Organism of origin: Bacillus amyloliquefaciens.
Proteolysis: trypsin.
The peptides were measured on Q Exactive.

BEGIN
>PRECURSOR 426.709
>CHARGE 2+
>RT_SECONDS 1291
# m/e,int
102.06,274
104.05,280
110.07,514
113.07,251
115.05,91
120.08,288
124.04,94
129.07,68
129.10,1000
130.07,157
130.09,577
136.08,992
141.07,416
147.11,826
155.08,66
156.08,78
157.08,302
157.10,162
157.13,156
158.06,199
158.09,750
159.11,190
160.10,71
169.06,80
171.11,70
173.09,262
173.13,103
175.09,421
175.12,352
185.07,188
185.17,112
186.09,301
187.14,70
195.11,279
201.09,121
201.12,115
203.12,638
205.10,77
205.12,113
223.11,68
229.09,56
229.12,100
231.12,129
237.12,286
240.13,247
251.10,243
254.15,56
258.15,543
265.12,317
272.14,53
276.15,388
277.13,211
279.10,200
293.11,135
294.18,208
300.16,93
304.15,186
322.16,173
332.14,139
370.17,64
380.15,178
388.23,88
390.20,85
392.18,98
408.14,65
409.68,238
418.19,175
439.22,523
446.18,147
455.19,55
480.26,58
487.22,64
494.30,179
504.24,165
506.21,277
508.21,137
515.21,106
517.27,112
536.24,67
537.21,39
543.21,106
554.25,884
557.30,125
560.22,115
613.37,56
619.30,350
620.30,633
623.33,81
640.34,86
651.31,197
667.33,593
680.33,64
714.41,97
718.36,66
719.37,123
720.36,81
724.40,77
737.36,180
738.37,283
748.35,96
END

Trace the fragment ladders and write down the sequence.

In neutral form, the 2+ precursor at m/z 426.709 has a mass of 851.403 Da.

Beginning at water plus a proton (19.018), read the y ions from the C-terminus:
y1 147.11: +128.09 = K
y2 276.15: +129.04 = E
y3 439.22: +163.07 = Y
y4 554.25: +115.03 = D
y5 667.33: +113.08 = L/I
y6 738.37: +71.04 = A
Going from the last y ion to the whole peptide (MH+): 114.04 = N

Record: peptide NALDYEK, matched; mass 851.402 Da, calculated. The masses do not tell L from I, so that choice is not read from the ladders.

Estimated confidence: almost certain, 99%
Ion assignments: y1 = 147.11; y2 = 276.15; y3 = 439.22; y4 = 554.25; y5 = 667.33; y6 = 738.37; b2 = 186.09; y1-H2O = 129.10; y1-NH3 = 130.09; y2-H2O = 258.15; y4-H2O = 536.24; y6-H2O = 720.36; b2-NH3 = 169.06; a2 = 158.09; p-NH3²⁺ = 418.19; int. ALD = 300.16; int. LDY = 392.18; int. DYE = 408.14; imm(E) = 102.06; imm(Y) = 136.08